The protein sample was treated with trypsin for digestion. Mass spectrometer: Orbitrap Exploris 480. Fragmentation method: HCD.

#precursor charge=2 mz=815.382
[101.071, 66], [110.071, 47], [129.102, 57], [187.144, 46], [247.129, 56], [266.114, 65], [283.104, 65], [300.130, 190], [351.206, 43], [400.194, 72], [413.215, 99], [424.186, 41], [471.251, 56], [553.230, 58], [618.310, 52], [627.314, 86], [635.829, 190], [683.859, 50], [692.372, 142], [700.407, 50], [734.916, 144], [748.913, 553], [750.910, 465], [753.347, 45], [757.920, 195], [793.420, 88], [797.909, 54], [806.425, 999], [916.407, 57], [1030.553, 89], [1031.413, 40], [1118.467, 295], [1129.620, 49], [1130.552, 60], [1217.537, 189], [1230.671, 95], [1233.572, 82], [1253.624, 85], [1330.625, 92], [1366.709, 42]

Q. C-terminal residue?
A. That is lysine (K).

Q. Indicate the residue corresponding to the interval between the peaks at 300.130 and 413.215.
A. The distance between the peaks is 113.085, which fits the residue mass of leucine or isoleucine (L/I), 113.084.

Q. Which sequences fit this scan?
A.
- NGQLVSDYSIECSSK, fairly high, 90%

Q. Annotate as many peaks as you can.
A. {"101.071": "immonium Q", "129.102": "y1-H2O", "283.104": "b3-NH3", "300.130": "b3", "413.215": "b4", "424.186": "y4", "553.230": "y5", "753.347": "y7", "916.407": "y8", "1118.467": "y10", "1217.537": "y11", "1330.625": "y12"}

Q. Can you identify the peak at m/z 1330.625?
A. m/z 1330.625 = y12; the last 12 residues (LVSDYSIECSSK), charge 1+.

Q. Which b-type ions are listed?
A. b3 and b4.